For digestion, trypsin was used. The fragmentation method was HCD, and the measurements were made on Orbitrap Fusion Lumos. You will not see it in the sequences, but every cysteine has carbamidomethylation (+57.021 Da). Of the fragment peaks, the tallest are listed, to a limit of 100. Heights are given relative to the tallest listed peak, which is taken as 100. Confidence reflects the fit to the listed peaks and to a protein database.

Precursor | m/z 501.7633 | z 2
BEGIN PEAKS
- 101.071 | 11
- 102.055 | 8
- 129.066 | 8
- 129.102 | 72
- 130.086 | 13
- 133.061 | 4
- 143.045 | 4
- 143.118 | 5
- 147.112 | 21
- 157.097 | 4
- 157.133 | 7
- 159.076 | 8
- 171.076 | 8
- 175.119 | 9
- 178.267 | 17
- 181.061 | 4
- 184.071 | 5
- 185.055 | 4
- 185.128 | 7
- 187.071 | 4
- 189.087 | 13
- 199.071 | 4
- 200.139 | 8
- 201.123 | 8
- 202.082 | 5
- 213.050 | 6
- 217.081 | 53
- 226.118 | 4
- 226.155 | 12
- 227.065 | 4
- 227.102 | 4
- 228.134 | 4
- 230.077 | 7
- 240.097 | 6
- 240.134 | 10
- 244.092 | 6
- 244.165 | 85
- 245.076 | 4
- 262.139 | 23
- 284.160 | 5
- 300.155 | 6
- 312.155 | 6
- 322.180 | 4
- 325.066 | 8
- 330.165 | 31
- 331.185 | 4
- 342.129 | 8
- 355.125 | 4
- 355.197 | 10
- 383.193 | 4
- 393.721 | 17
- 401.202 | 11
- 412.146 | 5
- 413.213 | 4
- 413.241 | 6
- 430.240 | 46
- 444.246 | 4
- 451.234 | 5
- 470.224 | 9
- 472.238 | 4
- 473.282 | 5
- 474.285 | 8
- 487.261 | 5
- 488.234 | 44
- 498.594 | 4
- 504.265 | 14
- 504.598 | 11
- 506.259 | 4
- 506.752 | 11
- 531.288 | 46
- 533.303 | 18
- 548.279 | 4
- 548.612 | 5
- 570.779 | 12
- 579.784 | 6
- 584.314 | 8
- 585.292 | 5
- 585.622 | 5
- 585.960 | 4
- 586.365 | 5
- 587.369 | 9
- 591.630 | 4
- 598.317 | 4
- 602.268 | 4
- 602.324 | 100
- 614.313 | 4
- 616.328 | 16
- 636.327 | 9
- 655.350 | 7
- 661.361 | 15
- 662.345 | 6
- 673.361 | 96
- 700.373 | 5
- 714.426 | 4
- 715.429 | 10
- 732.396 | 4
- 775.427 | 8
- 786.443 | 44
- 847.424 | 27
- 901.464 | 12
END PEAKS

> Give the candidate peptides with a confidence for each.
{"TDLAATPASR": "99%"}

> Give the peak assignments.
602.324 y_6+; 673.361 y_7+; 217.081 b_2+; 531.288 y_5+; 430.240 y_4+; 786.443 y_8+; 330.165 b_3+; 189.087 a_2+; 901.464 y_9+; 401.202 b_4+; 175.119 y_1+; 584.314 y_6-H2O+; 159.076 internal AS; 655.350 y_7-H2O+; 185.128 internal LA; 157.133 internal LA-CO; 312.155 b_3-H2O+; 300.155 internal DLA; 585.292 y_6-NH3+; 383.193 b_4-H2O+; 472.238 b_5+; 199.071 b_2-H2O+; 413.213 y_4-NH3+; 444.246 a_5+

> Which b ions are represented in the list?
b2, b3, b4 and b5.

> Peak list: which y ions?
y1, y4, y5, y6, y7, y8 and y9.

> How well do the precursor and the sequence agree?
Error in ppm: -2.1 (calculated m/z 501.7644).

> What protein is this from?
Isovaleryl-CoA dehydrogenase, mitochondrial (IVD, A0A096NTG2, Papio anubis), residues 214 to 223.